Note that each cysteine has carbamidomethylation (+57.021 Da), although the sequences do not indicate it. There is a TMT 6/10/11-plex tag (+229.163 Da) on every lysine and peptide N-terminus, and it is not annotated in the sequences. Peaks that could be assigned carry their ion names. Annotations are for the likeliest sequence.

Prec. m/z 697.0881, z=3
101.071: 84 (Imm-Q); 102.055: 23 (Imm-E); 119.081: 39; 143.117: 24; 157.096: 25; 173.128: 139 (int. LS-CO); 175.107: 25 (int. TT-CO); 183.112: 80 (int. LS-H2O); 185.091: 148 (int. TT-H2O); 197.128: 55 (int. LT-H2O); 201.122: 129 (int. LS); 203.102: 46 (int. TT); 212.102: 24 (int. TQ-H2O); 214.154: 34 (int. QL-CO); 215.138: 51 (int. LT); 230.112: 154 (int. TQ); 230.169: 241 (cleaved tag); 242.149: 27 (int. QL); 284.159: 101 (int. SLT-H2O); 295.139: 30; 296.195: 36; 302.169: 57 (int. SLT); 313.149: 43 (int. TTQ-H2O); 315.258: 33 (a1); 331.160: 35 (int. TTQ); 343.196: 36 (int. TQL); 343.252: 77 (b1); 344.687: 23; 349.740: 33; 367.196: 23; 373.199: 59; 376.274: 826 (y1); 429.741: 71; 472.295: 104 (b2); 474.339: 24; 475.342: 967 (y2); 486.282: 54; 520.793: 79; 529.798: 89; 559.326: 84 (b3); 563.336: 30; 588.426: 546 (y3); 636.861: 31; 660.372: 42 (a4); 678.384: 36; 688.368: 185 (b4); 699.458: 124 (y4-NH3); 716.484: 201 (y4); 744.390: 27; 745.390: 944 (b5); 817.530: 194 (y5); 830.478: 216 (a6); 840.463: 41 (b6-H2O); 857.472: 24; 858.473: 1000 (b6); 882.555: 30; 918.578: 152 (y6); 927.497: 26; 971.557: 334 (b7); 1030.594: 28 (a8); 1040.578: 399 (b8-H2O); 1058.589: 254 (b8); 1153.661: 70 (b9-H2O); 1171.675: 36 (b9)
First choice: IESEGLLSLTTQLVK 0.99
Molecular formula: C88[13C]8H167N19[15N]2O29 | Mass error: -1.1 ppm | Share of listed intensity explained: 91% | Bonds covered: 14 of 14 | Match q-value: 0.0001 | Protein: Small ribosomal subunit protein mS27 (MRPS27, Q92552) | Position in protein: 347-361 | Taxon: Homo sapiens | Residues whose order the peaks leave open: none

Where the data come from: The biological material was derived from Homo sapiens. Protease used: trypsin. Fragmentation by HCD; spectra measured on Q Exactive.